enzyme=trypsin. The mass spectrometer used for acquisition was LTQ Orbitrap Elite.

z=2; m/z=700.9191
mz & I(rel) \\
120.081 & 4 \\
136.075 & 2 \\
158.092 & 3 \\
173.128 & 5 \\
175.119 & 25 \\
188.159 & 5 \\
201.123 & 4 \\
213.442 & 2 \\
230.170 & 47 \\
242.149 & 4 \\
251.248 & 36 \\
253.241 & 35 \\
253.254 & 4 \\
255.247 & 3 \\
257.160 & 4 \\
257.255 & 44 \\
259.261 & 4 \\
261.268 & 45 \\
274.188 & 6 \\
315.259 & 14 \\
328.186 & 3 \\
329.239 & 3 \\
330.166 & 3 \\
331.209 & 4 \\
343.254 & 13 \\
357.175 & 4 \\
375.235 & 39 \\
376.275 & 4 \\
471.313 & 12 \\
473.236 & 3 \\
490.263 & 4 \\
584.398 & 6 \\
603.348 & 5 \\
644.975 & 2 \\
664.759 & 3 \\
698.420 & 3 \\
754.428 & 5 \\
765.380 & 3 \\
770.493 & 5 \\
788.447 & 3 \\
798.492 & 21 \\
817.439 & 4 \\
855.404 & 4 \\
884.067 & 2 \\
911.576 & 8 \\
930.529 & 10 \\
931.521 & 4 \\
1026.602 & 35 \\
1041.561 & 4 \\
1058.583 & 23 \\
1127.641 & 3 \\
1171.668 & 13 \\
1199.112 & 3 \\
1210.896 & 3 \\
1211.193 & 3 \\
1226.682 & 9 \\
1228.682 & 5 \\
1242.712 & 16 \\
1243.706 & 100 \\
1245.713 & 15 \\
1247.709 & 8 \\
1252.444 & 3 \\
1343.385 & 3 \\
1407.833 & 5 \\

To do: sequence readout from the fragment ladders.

The neutral mass is 1399.824 Da for the 2+ precursor at m/z 700.9191.

Reading from the C-terminal end, the y series starts at water plus a proton (19.018):
y1 175.119: +156.101 = R
y2 274.188: +99.069 = V
y3 375.235: +101.047 = T
y4 490.263: +115.028 = D
y5 603.348: +113.085 = L/I
y7 817.439: +214.091 = a gap, perhaps D + V
y8 930.529: +113.090 = L/I
y9 1058.583: +128.054 = Q
From the last y ion to the intact peptide (MH+): 342.25 = L/I with the terminal +229.16

Beginning at a proton (1.007), read the b ions from the N-terminus:
b1 343.254: +342.247 = L/I with the terminal +229.16
b2 471.313: +128.059 = Q
b3 584.398: +113.085 = L/I
b5 798.492: +214.094 = a gap, perhaps D + V
b6 911.576: +113.084 = L/I
b7 1026.602: +115.026 = D
b8 1127.641: +101.039 = T
Gap between the last b ion and the whole peptide (MH+, less water): 255.18 = a gap, perhaps R + V

From these steps alone: [TMT6plex]-LQL(214.094 Da)LDTVR. I and L are not distinguished.

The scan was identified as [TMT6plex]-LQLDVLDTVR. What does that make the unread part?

DV weighs 214.095, for the gap of 214.094.
The peptide's calculated mass is 1399.824 Da.

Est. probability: 99%
Interpreted peaks: {"158.092": "y1-NH3", "175.119": "y1", "230.170": "cleaved tag", "257.160": "y2-NH3", "274.188": "y2", "315.259": "a1", "328.186": "LDV internal", "330.166": "LDT internal", "343.254": "b1", "357.175": "QLD internal", "375.235": "y3", "471.313": "b2", "473.236": "y4-NH3", "490.263": "y4", "584.398": "b3", "603.348": "y5", "770.493": "a5", "798.492": "b5", "817.439": "y7", "911.576": "b6", "930.529": "y8", "1026.602": "b7", "1041.561": "y9-NH3", "1058.583": "y9", "1127.641": "b8"}